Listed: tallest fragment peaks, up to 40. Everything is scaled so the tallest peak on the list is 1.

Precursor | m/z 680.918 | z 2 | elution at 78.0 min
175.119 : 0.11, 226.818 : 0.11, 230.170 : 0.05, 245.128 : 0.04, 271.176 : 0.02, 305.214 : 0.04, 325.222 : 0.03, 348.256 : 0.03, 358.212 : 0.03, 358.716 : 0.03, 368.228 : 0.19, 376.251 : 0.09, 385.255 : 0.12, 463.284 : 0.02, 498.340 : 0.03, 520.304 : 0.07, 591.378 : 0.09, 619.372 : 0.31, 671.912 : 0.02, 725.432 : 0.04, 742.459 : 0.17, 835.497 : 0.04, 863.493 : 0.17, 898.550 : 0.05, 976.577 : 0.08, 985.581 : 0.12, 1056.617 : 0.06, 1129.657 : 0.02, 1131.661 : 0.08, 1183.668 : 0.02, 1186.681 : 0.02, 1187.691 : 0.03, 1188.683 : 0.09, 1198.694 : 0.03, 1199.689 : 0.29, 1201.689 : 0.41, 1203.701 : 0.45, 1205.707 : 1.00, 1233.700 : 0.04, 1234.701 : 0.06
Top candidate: [TMTpro]-ASGVPFIPLR
Match confidence: confident, 99%
Modifications: a TMTpro tag on the N-terminus | Molecular formula: C58[13C]7H106N14[15N]2O15 | Monoisotopic mass: 1359.8199 Da | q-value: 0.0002
Fragment matches: y1 (175.12) | y2-NH3 (271.18) | tag ion (305.21) | a1 (348.26) | internal-PFI (358.21) | y3-NH3 (368.23) | b1 (376.25) | y3 (385.26) | b2 (463.28) | y4 (498.34) | b3 (520.30) | a4 (591.38) | b4 (619.37) | parent-H2O^2 (671.91) | y6-NH3 (725.43) | y6 (742.46) | a6 (835.50) | b6 (863.49) | y8 (898.55) | b7 (976.58) | y9 (985.58)

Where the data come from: Enzyme: trypsin. Instrument used: Orbitrap Fusion Lumos.